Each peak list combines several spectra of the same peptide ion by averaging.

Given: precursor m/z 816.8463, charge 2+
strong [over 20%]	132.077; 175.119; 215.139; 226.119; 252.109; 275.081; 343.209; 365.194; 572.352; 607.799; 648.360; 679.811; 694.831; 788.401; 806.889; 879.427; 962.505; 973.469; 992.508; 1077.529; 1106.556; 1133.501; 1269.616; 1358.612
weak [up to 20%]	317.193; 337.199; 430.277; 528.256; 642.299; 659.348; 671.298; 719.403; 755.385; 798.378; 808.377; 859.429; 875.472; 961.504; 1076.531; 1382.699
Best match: NC[+57.0215]PQC[+57.0215]NAENDIAAR [99%]
Modified residues: carbamidomethylation on C2 and carbamidomethylation on C5; Elemental formula: C62H101N23O25S2; Calculated monoisotopic mass: 1631.6780 Da; Intensity explained: 31%; From protein: Putative DNA repair helicase RadD (radD, P33919); Taxon: Escherichia coli
Fragment assignments: {"175.12": "y1", "317.19": "y3", "430.28": "y4", "659.35": "y6", "859.43": "y8", "973.47": "y9", "1133.50": "y10", "1358.61": "y12", "679.81": "y12^2+", "275.08": "b2", "671.30": "y12-NH3^2+"}

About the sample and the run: The origin of the sample is Escherichia coli. Tandem mass spectra were obtained by HCD.